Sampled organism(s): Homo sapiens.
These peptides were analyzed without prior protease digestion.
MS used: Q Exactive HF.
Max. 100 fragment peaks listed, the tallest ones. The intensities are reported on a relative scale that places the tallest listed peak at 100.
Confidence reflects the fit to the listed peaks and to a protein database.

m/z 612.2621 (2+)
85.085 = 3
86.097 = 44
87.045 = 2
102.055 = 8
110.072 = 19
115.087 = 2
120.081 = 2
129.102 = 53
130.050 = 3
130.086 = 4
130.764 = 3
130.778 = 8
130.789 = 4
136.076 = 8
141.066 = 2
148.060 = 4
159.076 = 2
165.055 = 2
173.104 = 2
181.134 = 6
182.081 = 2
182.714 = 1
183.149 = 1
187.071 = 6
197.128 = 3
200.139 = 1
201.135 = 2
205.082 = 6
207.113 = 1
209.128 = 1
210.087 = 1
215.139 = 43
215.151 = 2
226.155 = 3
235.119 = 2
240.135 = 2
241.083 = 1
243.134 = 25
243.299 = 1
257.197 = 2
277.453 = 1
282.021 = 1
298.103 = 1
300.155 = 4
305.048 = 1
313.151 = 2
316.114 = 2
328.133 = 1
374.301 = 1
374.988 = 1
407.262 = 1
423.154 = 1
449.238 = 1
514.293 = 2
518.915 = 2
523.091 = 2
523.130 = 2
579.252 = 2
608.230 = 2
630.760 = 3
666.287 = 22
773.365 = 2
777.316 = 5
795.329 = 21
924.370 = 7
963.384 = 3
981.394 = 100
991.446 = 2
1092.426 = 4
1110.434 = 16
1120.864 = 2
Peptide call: LEGEESRMSGE, firm
Chemical formula: C47H78N14O22S
Error: -3.2 ppm
Explained intensity: 65%
Cleavages seen: 9 of 10
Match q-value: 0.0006
Precursor neutral mass: 1222.510 Da
Stretches of unproven order: M8-S9
Peak identities: 148.060 -> y(1); 205.082 -> y(2); 423.154 -> y(4); 579.252 -> y(5); 666.287 -> y(6); 795.329 -> y(7); 924.370 -> y(8); 981.394 -> y(9); 1110.434 -> y(10); 243.134 -> b(2); 300.155 -> b(3); 130.050 -> y(1)-H2O; 187.071 -> y(2)-H2O; 777.316 -> y(7)-H2O; 963.384 -> y(9)-H2O; 1092.426 -> y(10)-H2O; 215.139 -> a(2); 298.103 -> int(EGE-H2O); 316.114 -> int(EGE); 86.097 -> immonium L/I; 102.055 -> immonium E